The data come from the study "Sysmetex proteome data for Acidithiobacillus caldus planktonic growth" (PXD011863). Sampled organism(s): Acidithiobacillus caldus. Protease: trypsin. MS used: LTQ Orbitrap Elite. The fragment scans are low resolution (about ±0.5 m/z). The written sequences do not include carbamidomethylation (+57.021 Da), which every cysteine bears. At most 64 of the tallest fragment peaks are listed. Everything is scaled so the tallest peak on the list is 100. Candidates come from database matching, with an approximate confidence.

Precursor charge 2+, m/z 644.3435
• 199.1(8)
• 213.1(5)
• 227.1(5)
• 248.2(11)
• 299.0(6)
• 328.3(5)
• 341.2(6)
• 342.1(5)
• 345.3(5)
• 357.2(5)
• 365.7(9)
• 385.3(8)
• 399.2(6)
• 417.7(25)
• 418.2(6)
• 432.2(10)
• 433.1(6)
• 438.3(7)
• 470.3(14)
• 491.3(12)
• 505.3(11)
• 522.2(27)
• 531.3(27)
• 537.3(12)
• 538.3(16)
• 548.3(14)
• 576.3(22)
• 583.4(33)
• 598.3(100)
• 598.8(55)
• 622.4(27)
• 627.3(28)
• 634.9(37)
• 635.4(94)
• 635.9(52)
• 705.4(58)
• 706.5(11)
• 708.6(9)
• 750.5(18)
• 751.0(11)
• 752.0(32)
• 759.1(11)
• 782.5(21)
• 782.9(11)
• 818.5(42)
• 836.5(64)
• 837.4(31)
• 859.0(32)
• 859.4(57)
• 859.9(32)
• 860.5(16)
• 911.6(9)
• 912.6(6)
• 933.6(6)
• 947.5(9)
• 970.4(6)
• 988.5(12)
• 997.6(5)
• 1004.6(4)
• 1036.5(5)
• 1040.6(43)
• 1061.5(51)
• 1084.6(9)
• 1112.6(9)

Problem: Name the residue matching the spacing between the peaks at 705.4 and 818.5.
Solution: A residue mass of 113.1, that of leucine or isoleucine (L/I), matches the observed gap of 113.1.

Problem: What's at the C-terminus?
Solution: Residue: lysine (K).

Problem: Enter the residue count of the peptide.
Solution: It contains 12 residues.

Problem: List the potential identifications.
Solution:
1. LLNEIEADVSGK [almost certain, 99%]

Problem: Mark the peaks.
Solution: a2 at 199.1 | b2 at 227.1 | b3 at 341.2 | b4 at 470.3 | y5 at 505.3 | y10²⁺ at 531.3 | y6 at 576.3 | b5 at 583.4 | p-H2O²⁺ at 635.4 | y7 at 705.4 | y7 isotope at 706.5 | y8 at 818.5 | y9 at 947.5 | b9 at 997.6 | y10 at 1061.5 | b10 at 1084.6

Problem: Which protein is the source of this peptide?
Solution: Biotin carboxyl carrier protein of acetyl-CoA carboxylase (BAE30_06640, A0A1E7YWR2), residues 129 to 140 (shared; other genes: 1).

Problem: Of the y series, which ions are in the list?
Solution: y5, y6, y7, y8, y9 and y10.